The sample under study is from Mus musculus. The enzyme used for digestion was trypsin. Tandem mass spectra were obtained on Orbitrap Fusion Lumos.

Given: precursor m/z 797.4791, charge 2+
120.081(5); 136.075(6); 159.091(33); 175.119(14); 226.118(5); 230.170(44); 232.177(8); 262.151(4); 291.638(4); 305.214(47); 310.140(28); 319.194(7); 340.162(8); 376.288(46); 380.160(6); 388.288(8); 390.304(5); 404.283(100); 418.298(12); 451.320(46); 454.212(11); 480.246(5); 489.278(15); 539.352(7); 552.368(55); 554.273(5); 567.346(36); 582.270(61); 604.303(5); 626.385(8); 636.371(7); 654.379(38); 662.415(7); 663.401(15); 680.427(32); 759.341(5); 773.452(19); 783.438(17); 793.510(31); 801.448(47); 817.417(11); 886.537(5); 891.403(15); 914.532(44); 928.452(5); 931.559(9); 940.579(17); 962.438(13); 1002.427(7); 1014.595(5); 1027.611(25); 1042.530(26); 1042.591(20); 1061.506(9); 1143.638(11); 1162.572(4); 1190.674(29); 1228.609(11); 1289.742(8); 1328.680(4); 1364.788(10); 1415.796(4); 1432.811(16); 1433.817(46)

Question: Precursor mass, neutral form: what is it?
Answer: In daltons, 1592.944, from (m/z − 1.00728) × 2.

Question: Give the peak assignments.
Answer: 451.320 is y1, 552.368 is y2, 680.427 is y3, 793.510 is y4, 940.579 is y5, 1027.611 is y6, 1190.674 is y7, 404.283 is b1, 567.346 is b2, 654.379 is b3, 801.448 is b4, 914.532 is b5, 1042.591 is b6, 1143.638 is b7, 662.415 is y3-H2O, 663.401 is y3-NH3, 636.371 is b3-H2O, 783.438 is b4-H2O, 376.288 is a1, 539.352 is a2, 626.385 is a3, 773.452 is a4, 886.537 is a5, 1014.595 is a6, 120.081 is imm(F), 136.075 is imm(Y), 305.214 is whole tag

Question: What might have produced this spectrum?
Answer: {"[TMTpro]-VYSFLQTK[TMTpro]": "confident, 99%"}

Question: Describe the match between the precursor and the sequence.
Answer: Using the theoretical m/z of 797.4784, one obtains an error of +0.8 ppm.

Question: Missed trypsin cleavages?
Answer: None present.